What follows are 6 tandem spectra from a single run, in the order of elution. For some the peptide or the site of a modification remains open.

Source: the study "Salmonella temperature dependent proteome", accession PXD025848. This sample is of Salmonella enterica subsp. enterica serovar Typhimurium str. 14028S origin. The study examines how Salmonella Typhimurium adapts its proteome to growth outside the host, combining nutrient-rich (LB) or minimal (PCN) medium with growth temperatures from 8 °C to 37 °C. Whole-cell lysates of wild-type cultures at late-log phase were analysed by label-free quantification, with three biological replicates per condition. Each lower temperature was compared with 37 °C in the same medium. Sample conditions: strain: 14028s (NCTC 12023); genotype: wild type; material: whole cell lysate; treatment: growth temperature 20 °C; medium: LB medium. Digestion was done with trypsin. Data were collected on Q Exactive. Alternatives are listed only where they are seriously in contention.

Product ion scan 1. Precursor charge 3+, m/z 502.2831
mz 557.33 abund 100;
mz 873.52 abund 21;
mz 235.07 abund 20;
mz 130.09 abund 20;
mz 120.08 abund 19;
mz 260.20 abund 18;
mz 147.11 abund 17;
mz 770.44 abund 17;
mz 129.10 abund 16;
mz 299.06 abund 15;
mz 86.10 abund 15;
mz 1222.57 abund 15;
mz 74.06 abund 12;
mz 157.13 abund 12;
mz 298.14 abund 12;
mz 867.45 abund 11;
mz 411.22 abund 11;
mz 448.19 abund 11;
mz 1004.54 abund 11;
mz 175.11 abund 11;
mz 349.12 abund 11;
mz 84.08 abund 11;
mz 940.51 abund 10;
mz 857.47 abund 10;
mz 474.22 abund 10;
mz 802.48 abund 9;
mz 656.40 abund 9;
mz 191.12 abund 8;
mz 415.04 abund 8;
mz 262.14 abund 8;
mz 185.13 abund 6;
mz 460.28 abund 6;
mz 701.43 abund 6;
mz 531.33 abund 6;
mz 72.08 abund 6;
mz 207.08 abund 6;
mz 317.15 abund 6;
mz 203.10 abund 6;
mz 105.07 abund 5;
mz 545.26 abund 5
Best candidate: TTSSAAIATGLAQKGK
Est. probability: 0.90
Modifications: none
Backbone bonds with an ion: 7 of 15
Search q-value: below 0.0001
Measured neutral mass: 1503.827 Da
Annotation: 147.11 = y1 | 74.06 = y1²⁺ | 460.28 = y4 | 531.33 = y5 | 701.43 = y7 | 802.48 = y8 | 873.52 = y9 | 203.10 = b2 | 129.10 = y1-H2O | 130.09 = y1-NH3 | 175.11 = a2 | 262.14 = a3 | 317.15 = internal SSAA | 84.08 = Imm-K-NH3 | 86.10 = Imm-L/I
Likely co-fragmented peptide: M(ox)SNVPAELK [z=2] - 235.07 = b2 | 260.20 = y2 | 349.12 = b3 | 448.19 = b4 | 557.33 = y5 | 656.40 = y6 | 770.44 = y7 | 857.47 = y8

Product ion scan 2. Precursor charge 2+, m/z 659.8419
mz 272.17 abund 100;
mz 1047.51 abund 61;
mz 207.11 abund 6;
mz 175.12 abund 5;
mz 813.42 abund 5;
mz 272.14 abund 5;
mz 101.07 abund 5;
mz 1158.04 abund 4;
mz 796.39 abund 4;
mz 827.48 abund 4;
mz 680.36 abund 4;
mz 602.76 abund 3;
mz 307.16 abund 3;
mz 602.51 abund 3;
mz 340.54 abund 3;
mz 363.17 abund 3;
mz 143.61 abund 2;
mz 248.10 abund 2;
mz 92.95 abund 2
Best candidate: SFQEQLAKDPR
Est. probability: 0.90
Modifications: none
Backbone bonds with an ion: 4 of 10
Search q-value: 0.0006
Measured neutral mass: 1317.669 Da
Annotation: 175.12 = y1 | 272.17 = y2 | 827.48 = y7 | 363.17 = b3 | 1047.51 = b9 | 207.11 = a2 | 101.07 = Imm-Q

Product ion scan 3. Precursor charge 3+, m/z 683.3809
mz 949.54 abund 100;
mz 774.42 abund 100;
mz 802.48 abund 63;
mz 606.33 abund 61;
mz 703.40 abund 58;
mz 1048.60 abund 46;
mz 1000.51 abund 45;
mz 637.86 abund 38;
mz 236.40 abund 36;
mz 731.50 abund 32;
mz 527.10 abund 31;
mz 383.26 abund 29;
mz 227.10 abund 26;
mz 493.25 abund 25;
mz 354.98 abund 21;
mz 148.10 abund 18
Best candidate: HQVAGLPAPEVFVTAERVK
Est. probability: 0.90
Modifications: none
Backbone bonds with an ion: 7 of 18
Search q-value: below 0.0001
Measured neutral mass: 2047.121 Da
Annotation: 802.48 = y7 | 949.54 = y8 | 1048.60 = y9 | 637.86 = y11²⁺ | 493.25 = b5 | 606.33 = b6 | 703.40 = b7 | 774.42 = b8 | 1000.51 = b10 | 227.10 = internal PE

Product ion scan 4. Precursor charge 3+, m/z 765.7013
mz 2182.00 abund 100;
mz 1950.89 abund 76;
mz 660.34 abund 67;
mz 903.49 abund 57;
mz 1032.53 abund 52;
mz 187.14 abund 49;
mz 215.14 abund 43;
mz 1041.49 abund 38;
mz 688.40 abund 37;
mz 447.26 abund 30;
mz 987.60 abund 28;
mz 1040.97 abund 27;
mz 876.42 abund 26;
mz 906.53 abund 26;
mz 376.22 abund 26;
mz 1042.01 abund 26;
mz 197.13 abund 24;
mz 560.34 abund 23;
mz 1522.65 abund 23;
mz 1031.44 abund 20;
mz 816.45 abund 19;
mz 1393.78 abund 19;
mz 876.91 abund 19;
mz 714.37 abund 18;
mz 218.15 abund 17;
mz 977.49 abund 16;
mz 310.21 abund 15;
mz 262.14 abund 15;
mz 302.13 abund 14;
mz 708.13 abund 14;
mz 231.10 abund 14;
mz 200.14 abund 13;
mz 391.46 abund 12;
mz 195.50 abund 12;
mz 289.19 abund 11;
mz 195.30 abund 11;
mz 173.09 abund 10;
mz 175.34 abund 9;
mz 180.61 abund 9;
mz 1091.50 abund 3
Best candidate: ITEAEFLWQHHQDPMAVDK
Est. probability: 0.90
Modifications: none
Backbone bonds with an ion: 5 of 18
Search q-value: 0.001
Measured neutral mass: 2294.082 Da
Annotation: 262.14 = y2 | 660.34 = y6 | 876.42 = y14²⁺ | 1040.97 = y17²⁺ | 2182.00 = y18 | 1091.50 = y18²⁺ | 215.14 = b2 | 197.13 = b2-H2O | 187.14 = a2 | 302.13 = internal TEA
Likely co-fragmented peptide: ITLIAHVGTVSTAESQQLASAAK [z=3] - 218.15 = y2 | 289.19 = y3 | 376.22 = y4 | 447.26 = y5 | 560.34 = y6 | 688.40 = y7 | 903.49 = y9 | 906.53 = b9 | 1032.53 = y10

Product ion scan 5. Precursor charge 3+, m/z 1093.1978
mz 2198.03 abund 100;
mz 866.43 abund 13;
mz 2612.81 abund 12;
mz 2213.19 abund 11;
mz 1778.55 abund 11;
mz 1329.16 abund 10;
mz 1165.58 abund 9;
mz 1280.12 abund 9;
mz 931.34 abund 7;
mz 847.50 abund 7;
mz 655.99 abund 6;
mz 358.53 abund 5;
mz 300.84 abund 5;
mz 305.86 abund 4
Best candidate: VYTAGEVFNVPGHSEFHLQVAEPASYLC(cam)R
Est. probability: 0.60
Lower-ranked matches: something else [0.40]
Measured neutral mass: 3276.572 Da
Annotation: 866.43 = y7 | 1165.58 = y10 | 2198.03 = y19 | 1329.16 = y23²⁺

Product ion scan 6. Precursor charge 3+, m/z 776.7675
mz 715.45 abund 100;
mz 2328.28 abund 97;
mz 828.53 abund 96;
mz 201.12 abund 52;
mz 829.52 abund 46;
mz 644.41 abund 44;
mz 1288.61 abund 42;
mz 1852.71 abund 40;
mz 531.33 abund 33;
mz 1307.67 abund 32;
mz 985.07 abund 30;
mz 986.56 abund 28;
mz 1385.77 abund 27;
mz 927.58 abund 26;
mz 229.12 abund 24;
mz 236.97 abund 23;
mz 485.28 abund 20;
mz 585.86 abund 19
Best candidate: DIMDAGKLVTDELVIALVKER
Est. probability: 0.90
Modifications: none
Backbone bonds with an ion: 8 of 20
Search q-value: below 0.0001
Measured neutral mass: 2327.281 Da
Annotation: 531.33 = y4 | 644.41 = y5 | 715.45 = y6 | 828.53 = y7 | 1385.77 = y12 | 985.07 = y18²⁺ | 229.12 = b2 | 1288.61 = b12 | 201.12 = a2 | 2328.28 = p